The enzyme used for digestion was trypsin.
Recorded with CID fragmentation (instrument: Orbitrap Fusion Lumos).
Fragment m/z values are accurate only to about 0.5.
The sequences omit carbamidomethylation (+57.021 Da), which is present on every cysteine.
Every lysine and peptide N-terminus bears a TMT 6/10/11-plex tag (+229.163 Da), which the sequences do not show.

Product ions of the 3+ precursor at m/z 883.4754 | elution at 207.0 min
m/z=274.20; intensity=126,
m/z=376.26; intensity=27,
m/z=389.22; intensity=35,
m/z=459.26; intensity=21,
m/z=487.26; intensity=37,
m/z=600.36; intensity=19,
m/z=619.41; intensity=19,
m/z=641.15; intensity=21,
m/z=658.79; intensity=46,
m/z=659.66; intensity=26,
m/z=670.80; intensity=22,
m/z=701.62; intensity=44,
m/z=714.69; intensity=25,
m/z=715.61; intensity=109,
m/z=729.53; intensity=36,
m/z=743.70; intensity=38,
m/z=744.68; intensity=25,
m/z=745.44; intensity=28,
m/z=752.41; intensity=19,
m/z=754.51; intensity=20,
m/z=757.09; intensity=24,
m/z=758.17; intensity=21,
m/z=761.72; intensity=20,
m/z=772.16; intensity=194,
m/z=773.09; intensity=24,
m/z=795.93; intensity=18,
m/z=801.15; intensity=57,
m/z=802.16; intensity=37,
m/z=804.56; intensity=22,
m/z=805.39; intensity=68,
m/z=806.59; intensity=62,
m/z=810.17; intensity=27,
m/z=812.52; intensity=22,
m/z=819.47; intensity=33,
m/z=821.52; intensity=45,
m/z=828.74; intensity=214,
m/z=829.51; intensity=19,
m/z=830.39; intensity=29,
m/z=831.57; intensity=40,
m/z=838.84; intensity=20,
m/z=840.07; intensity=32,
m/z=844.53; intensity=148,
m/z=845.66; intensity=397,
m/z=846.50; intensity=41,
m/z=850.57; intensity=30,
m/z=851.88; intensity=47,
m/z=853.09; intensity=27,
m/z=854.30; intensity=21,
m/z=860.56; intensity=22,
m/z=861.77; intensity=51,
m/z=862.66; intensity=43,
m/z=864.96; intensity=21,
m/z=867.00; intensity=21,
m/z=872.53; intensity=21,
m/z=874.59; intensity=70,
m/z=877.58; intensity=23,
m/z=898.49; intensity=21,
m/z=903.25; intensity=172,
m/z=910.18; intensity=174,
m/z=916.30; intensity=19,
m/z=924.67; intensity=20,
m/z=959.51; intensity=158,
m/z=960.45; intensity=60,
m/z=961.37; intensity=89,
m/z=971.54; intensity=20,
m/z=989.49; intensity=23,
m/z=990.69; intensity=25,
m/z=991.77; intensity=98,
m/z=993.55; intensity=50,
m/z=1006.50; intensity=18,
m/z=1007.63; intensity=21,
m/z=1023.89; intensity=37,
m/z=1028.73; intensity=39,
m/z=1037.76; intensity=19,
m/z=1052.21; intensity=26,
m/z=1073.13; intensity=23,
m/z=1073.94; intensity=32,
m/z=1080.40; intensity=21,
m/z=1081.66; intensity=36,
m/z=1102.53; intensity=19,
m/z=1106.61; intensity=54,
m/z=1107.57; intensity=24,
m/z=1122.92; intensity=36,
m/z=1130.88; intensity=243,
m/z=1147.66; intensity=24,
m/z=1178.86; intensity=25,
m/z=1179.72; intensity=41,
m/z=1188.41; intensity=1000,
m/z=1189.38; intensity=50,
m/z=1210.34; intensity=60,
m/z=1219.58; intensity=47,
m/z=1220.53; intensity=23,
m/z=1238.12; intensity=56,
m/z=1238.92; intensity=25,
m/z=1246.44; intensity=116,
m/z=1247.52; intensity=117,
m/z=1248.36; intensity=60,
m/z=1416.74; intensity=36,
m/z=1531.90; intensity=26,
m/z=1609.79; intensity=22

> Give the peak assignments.
274.20 = y2, 389.22 = y3, 830.39 = y6, 993.55 = y7, 1106.61 = y8, 1219.58 = y9, 845.66 = y11++, 903.25 = y12++, 1081.66 = y15++, 600.36 = b4, 729.53 = b5, 844.53 = b6, 959.51 = b7, 715.61 = b9++, 772.16 = b10++, 828.74 = b11++, 910.18 = b12++, 991.77 = b13++, 1130.88 = b15++, 1188.41 = b16++, 459.26 = a3, 1107.57 = y8 isotope, 1220.53 = y9 isotope

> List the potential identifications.
SAVLEDDKLLLYYYDDVR 0.99

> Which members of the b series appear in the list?
b4, b5, b6, b7, b9, b10, b11, b12, b13, b15 and b16.

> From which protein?
Long-chain-fatty-acid--CoA ligase 1 (Acsl1, P18163), residues 74 to 91.

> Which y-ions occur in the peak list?
y2, y3, y6, y7, y8, y9, y11, y12 and y15.

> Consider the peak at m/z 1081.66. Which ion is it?
The annotation at m/z 1081.66 is y15++, which stands for the last 15 residues (LEDDKLLLYYYDDVR), charge 2+.